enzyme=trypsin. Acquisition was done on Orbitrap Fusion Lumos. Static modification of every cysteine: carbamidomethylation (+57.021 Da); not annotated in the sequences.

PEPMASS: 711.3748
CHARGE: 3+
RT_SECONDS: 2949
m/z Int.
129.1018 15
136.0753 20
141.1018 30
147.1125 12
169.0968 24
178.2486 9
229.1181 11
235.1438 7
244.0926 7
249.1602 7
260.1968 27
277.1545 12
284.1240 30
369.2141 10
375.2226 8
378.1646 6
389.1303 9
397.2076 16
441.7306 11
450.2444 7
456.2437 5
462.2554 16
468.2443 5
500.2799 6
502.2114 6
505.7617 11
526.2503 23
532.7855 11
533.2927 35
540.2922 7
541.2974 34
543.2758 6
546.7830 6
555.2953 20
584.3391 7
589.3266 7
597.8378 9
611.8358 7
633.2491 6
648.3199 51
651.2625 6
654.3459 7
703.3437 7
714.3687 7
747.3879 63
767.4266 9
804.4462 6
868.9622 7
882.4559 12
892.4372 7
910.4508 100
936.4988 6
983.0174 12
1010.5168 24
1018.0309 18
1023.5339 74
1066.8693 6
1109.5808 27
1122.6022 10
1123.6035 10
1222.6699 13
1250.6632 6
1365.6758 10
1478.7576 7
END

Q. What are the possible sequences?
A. PADIEKLDQVLYVDASDLK 99%

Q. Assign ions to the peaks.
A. 910.4508 y8 | 1023.5339 y9 | 747.3879 y7 | 648.3199 y6 | 533.2927 y5 | 141.1018 a2 | 284.1240 b3 | 260.1968 y2 | 1109.5808 b10 | 1010.5168 b9 | 169.0968 b2 | 526.2503 b5 | 136.0753 Y immonium | 555.2953 b10²⁺ | 1018.0309 y18²⁺ | 462.2554 y4 | 397.2076 b4 | 129.1018 y1-H2O | 1222.6699 b11 | 277.1545 int LY | 882.4559 b8 | 147.1125 y1 | 505.7617 b9²⁺ | 441.7306 b8²⁺ | 229.1181 int DI | 1123.6035 y10 13C | 369.2141 a4 | 1122.6022 y10 | 767.4266 b7 | 389.1303 int DASD | 375.2226 y3 | 249.1602 int LY-CO | 611.8358 b11²⁺ | 892.4372 y8-H2O | 244.0926 int DQ | 654.3459 b6 | 1250.6632 y11 | 378.1646 int YVD | 546.7830 b10-NH3²⁺ | 456.2437 int LDQV

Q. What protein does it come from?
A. Uncharacterized protein (CUB97_05670, A0A2M8M971), residues 823 to 841; the same sequence is also encoded elsewhere (other genes: 1).

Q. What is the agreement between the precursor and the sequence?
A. Using the theoretical m/z of 711.3756, one obtains an error of -1.1 ppm.

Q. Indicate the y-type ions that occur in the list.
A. y1, y2, y3, y4, y5, y6, y7, y8, y9, y10, y11 and y18.